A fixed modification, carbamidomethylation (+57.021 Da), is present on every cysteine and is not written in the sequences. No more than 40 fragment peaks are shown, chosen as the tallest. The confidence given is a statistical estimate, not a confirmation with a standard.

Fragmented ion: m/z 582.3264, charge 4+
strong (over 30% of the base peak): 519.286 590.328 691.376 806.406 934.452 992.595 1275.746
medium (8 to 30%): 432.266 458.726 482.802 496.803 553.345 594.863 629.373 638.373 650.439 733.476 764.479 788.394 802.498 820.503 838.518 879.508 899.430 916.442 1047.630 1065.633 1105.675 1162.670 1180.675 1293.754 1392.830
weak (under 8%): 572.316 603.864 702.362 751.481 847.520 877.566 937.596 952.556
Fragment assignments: 458.73: y9-H2O²⁺, 496.80: b9²⁺, 519.29: y5, 553.35: b10²⁺, 572.32: y6-H2O, 590.33: y6, 594.86: b11-H2O²⁺, 603.86: b11²⁺, 638.37: b12-H2O²⁺, 650.44: int. PIRGLL, 691.38: y7, 788.39: y8-H2O, 806.41: y8, 879.51: b8, 916.44: y9-H2O, 934.45: y9, 992.60: b9, 1105.68: b10, 1275.75: b12-H2O, 1293.75: b12, 1392.83: b13
Peptide call: IDLNPIRGLLTSVQDTASSVAR
ID confidence: 90%
Molecular formula: C99H172N30O34
Calculated mass: 2325.2652 Da
Error: +4.8 ppm
Share of listed intensity explained: 76%
Observed mass: 2325.276 Da
Residues the ladder does not order: I1-G8, S18-R22

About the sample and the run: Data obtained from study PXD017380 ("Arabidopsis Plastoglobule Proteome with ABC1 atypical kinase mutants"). Origin (species): Arabidopsis thaliana. Conditions of this sample: strain: Col-0; time: 2.5 weeks growth; medium: soil, 16 hour photoperiod. Proteolysis: trypsin. The peptides were measured on Q Exactive.